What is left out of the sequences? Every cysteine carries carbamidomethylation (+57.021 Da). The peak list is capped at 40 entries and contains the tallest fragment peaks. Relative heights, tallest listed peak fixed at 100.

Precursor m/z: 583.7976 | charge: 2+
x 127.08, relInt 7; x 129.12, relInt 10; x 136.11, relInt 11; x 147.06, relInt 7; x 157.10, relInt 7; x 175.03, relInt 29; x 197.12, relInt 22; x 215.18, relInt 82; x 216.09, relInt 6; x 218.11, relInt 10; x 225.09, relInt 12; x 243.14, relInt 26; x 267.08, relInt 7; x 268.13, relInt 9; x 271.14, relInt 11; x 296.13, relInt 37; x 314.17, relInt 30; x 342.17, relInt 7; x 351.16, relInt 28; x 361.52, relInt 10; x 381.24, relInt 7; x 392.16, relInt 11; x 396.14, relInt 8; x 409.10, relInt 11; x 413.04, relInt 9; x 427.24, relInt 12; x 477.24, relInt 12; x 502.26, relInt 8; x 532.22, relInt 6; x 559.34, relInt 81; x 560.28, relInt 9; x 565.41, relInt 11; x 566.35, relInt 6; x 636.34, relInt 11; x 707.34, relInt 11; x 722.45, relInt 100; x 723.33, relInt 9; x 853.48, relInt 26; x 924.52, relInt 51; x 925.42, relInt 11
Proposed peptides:
  EIAMYGGNIAK 99%
Calculated monoisotopic mass: 1165.5801 Da
Bonds covered: 7 of 10
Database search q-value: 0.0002
Source protein: Phosphopantetheine adenylyltransferase (coaD, A0ABU5LVB7)
Precursor neutral mass: 1165.581 Da
Residues the ladder does not order: E1-I2, G7-I9
Annotated peaks:
129.12	y_1-H2O
136.11	immonium Y
147.06	y_1
215.18	a_2
218.11	y_2
225.09	b_2-H2O
243.14	b_2
296.13	b_3-H2O
314.17	b_3
502.26	y_5
559.34	y_6
560.28	y_6 M+1
722.45	y_7
723.33	y_7 M+1
853.48	y_8
924.52	y_9
925.42	y_9 M+1

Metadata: The study's record names Rhizobium sp. Leaf68 and Sphingomonas sp. Leaf257. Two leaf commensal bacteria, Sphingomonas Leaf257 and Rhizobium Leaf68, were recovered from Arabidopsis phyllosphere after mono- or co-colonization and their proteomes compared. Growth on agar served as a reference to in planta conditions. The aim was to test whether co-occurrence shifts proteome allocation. The protein sample was treated with trypsin for digestion. Instrument and fragmentation method: Orbitrap Fusion, HCD. Fragment masses are of low resolution, good to about 0.5 m/z.